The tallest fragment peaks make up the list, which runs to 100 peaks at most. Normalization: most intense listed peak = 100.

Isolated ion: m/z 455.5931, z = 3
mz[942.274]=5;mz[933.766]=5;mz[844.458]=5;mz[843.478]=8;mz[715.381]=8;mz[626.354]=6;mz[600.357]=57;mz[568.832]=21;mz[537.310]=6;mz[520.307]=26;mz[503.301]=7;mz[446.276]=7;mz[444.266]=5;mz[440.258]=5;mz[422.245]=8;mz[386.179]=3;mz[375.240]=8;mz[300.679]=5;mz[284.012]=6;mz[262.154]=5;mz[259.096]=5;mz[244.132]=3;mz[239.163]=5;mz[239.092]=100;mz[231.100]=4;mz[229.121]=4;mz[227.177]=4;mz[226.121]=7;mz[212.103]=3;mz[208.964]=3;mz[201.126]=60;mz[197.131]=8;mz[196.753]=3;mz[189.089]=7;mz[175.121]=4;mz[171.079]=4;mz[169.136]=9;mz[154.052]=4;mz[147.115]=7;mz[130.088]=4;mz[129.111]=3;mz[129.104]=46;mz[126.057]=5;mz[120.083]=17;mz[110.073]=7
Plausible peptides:
1. DLPPVKDPGALSR 99%
Chemical formula: C60H101N17O19
Theoretical neutral mass: 1363.7460 Da
Mass error: +8.4 ppm
Intensity explained: 51%
Source protein: Three-prime repair exonuclease 1 (TREX1, Q9NSU2)
Residues: 272-284
Measured neutral mass: 1363.757 Da
Fragment assignments: 201.126 is a(2)+, 600.357 is y(6)+, 520.307 is y(10)++, 568.832 is y(11)++, 169.136 is int. PV-CO, 843.478 is y(8)+, 197.131 is int. PV, 375.240 is y(3)+, 715.381 is y(7)+, 422.245 is y(8)++, 446.276 is y(4)+, 226.121 is int. PGA, 503.301 is y(5)+, 537.310 is int. PPVKD, 262.154 is y(2)+, 440.258 is int. PVKD, 844.458 is b(8)-H2O+, 300.679 is y(6)++, 229.121 is b(2)+, 175.121 is y(1)+, 244.132 is int. KD

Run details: Origin (species): Homo sapiens. Proteolysis was carried out with trypsin. Fragmentation type: HCD.